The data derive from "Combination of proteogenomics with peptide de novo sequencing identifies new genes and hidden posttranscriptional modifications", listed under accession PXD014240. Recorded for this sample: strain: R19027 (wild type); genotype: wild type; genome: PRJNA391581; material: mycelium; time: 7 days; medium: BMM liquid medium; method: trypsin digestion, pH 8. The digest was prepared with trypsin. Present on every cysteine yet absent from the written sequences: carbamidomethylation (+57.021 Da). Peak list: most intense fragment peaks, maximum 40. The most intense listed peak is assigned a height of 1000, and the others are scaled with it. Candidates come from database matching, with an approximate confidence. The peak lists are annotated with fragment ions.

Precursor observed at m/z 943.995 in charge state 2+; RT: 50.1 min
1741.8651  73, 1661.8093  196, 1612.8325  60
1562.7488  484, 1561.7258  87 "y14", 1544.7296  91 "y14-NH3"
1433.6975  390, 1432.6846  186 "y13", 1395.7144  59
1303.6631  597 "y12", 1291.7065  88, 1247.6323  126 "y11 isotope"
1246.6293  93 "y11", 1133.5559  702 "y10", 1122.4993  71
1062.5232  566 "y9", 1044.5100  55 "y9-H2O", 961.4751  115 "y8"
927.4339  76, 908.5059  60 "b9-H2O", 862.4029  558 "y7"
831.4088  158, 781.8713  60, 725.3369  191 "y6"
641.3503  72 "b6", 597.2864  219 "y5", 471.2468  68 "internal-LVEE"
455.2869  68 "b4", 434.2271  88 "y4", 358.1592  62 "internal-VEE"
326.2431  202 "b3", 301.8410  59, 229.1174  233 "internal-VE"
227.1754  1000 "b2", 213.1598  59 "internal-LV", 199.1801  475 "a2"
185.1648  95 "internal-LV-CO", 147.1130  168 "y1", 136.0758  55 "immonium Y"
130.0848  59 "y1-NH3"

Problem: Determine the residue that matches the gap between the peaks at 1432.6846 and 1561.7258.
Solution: The two peaks differ by 129.0412; this matches glutamate (E), residue mass 129.0426.

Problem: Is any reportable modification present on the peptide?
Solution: No, none.

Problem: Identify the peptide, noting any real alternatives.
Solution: ILVEEGLATVHQYSAEK, probability 0.99

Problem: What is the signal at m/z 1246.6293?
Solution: Ion: y11. m/z: 1246.6293. Corresponds to the last 11 residues (LATVHQYSAEK), charge 1+.